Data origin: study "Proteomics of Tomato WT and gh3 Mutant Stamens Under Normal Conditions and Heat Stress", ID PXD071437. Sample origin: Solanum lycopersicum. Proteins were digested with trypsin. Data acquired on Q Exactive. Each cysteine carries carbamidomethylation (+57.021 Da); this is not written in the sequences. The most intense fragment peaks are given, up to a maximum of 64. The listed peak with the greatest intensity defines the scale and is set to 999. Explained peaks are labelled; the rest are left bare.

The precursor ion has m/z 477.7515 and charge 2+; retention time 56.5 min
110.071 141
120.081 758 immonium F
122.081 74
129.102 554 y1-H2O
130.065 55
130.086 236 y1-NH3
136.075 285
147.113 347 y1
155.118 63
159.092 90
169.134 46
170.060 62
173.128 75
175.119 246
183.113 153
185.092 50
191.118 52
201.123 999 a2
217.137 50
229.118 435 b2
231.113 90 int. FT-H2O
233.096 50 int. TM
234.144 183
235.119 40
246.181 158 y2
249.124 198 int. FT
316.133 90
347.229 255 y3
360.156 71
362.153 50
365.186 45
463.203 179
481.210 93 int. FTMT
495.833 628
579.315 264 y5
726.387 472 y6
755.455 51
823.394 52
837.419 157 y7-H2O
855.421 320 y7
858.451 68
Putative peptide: VEFTMTVK
How sure: 0.99
Other candidates: nothing close
Formula: C43H71N9O13S; Calculated mass: 953.4892 Da; Precursor mass error: -0.8 ppm; Matched intensity: 65%; Bonds covered: 6 of 7; Organism: Solanum lycopersicum; Residues whose order the peaks leave open: T4-M5